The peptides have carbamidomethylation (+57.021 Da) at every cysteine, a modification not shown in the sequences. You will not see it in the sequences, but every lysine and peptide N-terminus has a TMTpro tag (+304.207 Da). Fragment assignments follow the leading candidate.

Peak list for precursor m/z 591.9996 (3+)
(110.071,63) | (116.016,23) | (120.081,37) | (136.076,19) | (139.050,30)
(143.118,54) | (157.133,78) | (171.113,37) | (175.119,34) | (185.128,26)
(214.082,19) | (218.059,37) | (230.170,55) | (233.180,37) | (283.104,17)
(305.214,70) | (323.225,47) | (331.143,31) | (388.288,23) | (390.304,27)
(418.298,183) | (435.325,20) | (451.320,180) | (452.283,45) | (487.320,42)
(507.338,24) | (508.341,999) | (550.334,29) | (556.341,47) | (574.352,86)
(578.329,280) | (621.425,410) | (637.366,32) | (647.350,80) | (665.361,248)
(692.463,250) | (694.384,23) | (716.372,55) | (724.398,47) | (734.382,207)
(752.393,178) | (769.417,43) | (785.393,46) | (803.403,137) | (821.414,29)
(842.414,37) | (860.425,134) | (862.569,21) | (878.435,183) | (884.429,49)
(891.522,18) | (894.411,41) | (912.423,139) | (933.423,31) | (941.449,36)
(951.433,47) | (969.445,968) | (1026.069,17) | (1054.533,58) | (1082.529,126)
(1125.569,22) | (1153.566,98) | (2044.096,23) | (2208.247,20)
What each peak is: 451.320 = y1 +K, 508.341 = y2 +G, 621.425 = y3 +L, 692.463 = y4 +A, 862.569 = y6 +GL, 418.298 = b1 +L, 578.329 = b2 +C, 665.361 = b3 +S, 752.393 = b4 +S, 912.423 = b5 +C, 969.445 = b6 +G, 1082.529 = b7 +L, 1153.566 = b8 +A, 647.350 = b3-H2O, 734.382 = b4-H2O, 894.411 = b5-H2O, 951.433 = b6-H2O, 390.304 = a1, 550.334 = a2, 637.366 = a3, 724.398 = a4, 884.429 = a5, 941.449 = a6, 1054.533 = a7, 1125.569 = a8, 143.118 = internal GL-CO, 157.133 = internal LA-CO, 171.113 = internal GL, 185.128 = internal LA, 218.059 = internal CG, 331.143 = internal CGL, 305.214 = cleaved tag
Call: LCSSCGLALGK (confidence 99%)
Modifications: only the fixed ones | Mass error: -0.2 ppm | Explained intensity: 78% | Protein match: LIM and calponin homology domains 1 (Limch1, A0A8I5XVC5) | Taxon: Rattus norvegicus | Observed mass: 1772.977 Da | Order not fixed by the main ion series: none

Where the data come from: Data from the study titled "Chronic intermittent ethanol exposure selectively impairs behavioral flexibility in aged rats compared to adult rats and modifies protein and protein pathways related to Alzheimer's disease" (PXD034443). The sample was prepared from Rattus norvegicus. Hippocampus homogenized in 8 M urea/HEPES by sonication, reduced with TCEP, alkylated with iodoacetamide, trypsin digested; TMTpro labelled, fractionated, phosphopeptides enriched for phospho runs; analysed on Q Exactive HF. The sample: material: hippocampus; time: aged (70 weeks old at start); tmt mix: ethanol gavage and water gavage rats; fraction: 15. Protease used: trypsin. Mass spectrometer: Q Exactive HF.